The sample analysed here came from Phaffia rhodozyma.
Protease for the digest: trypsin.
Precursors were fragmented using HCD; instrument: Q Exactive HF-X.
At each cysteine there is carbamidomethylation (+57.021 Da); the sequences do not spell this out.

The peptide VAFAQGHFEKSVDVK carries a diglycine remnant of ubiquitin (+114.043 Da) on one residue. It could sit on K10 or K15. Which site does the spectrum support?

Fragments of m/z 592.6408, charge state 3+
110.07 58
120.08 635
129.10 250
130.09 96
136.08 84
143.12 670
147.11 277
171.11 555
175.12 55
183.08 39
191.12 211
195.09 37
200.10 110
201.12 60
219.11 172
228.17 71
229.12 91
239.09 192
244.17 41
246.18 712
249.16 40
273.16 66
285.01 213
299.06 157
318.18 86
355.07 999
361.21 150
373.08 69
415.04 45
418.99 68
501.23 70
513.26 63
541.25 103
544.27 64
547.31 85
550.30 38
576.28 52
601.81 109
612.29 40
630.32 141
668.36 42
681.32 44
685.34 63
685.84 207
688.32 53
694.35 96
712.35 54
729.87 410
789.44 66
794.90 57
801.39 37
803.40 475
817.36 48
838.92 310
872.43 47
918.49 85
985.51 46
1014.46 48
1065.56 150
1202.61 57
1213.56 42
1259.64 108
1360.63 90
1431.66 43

y1 at 147.11, y2 at 246.18 and y3 at 361.21: consistent with K10, not with K15. Position of the modification: K10. Written out: VAFAQGHFEK(+114.04)SVDVK.

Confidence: confident
Identified fragments: 246.18: y2, 143.12: a2, 120.08: imm F, 171.11: b2, 803.40: y13²⁺, 729.87: y12²⁺, 838.92: y14²⁺, 147.11: y1, 129.10: y1-H2O, 191.12: internal AF-CO, 685.84: y11-NH3²⁺, 219.11: internal AF, 361.21: y3, 1065.56: y8, 630.32: y10²⁺, 200.10: internal AQ, 601.81: y9²⁺, 1259.64: y10, 694.35: y11²⁺, 130.09: y1-NH3, 318.18: b3, 547.31: y5, 918.49: y7, 228.17: y2-H2O, 789.44: y6, 544.27: internal K(+114.04)SVD, 685.34: y11-H2O²⁺, 110.07: imm H, 1202.61: y9, 195.09: internal GH